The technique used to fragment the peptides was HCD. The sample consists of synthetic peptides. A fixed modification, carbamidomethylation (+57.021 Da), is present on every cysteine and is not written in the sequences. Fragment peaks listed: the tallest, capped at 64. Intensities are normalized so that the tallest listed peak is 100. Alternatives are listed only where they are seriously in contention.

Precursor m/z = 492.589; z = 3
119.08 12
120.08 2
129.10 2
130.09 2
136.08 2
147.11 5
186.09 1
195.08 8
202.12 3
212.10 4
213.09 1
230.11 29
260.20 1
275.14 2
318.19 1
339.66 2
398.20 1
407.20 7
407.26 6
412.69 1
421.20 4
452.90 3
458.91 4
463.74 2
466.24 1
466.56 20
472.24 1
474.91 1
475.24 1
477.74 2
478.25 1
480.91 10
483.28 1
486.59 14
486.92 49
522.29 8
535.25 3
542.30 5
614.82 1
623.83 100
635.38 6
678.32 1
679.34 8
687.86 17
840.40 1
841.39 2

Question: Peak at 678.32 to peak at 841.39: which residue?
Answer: The observed gap, 163.07, agrees with the residue mass of tyrosine (Y), 163.06.

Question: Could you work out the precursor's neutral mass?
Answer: Using (m/z − 1.00728) × 3, the mass is 1474.745 Da.

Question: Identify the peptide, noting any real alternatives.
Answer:
1. TQYREYLDFIK (prob. 0.99)

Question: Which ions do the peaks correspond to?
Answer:
F immonium: 120.08
y1-18: 129.10
y1-17: 130.09
Y immonium: 136.08
y1: 147.11
a2: 202.12
b2-18: 212.10
b2-17: 213.09
b2: 230.11
y2: 260.20
b4^2: 275.14
y5^2: 318.19
b5^2: 339.66
y3: 407.26
b6-17^2: 412.69
b6^2: 421.20
y10^3: 458.91
b7^2: 477.74
prec-18^3: 486.59
prec-17^3: 486.92
y4: 522.29
b8^2: 535.25
y8^2: 542.30
y9-18^2: 614.82
y9^2: 623.83
y5: 635.38
b5: 678.32
y10-17^2: 679.34
y10^2: 687.86
b6: 841.39